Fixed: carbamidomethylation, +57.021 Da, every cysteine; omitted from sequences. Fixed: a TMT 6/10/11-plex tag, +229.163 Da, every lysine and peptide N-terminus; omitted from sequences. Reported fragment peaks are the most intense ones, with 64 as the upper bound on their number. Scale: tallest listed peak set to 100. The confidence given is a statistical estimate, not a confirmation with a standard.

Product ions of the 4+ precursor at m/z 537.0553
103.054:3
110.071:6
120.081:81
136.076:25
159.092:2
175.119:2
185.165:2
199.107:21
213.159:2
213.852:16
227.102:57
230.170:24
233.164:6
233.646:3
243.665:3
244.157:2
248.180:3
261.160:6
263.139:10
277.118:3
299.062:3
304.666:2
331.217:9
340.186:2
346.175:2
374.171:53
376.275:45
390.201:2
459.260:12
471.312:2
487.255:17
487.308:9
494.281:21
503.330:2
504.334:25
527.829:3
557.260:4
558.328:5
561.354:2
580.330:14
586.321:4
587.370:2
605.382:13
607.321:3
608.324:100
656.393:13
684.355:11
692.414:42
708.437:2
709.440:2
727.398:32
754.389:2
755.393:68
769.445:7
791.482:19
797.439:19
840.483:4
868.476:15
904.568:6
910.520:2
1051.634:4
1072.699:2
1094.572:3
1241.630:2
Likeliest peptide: TYNFLPEFLVSTQK
Assignment confidence: firm
Modifications: only the fixed ones; Elemental formula: C96[13C]8H159N19[15N]2O27; Precursor error: -0.1 ppm; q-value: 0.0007; From protein: Leukocyte elastase inhibitor (SERPINB1, P30740); Residues: 97-110; Organism: Homo sapiens; Precursor neutral mass: 2144.192 Da; Residues whose order the peaks leave open: P6-E7
Fragment annotation: immonium F 120.081, immonium Y 136.076, LV-CO internal 185.165, PE-CO internal 199.107, LV internal 213.159, PE internal 227.102, cleaved tag 230.170, FL-CO internal 233.164, y2-NH3 2+ 244.157, FL internal 261.160, EF internal 277.118, b1 331.217, LPE internal 340.186, PEF internal 374.171, y1 376.275, EFL internal 390.201, FLPE internal 487.255, y2-NH3 487.308, b2 494.281, y2 504.334, a3 580.330, PEFLV internal 586.321, y3-H2O 587.370, y3 605.382, b3 608.324, y4 692.414, a4 727.398, b4 755.393, y11 2+ 769.445, y5 791.482, a5 840.483, b5 868.476, y6 904.568, y7 1051.634, b7 1094.572, b8 1241.630

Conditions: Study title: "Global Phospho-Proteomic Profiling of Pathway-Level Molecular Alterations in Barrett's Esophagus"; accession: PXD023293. Sample: Homo sapiens. The sample: material: esophageal biopsy; multiplexed: Barrett's esophagus, paired adjacent normal and non-Barrett's control biopsies. The protein sample was treated with trypsin for digestion. Source instrument: Q Exactive HF-X. Charge deconvolution was applied to those fragments whose charge was readable.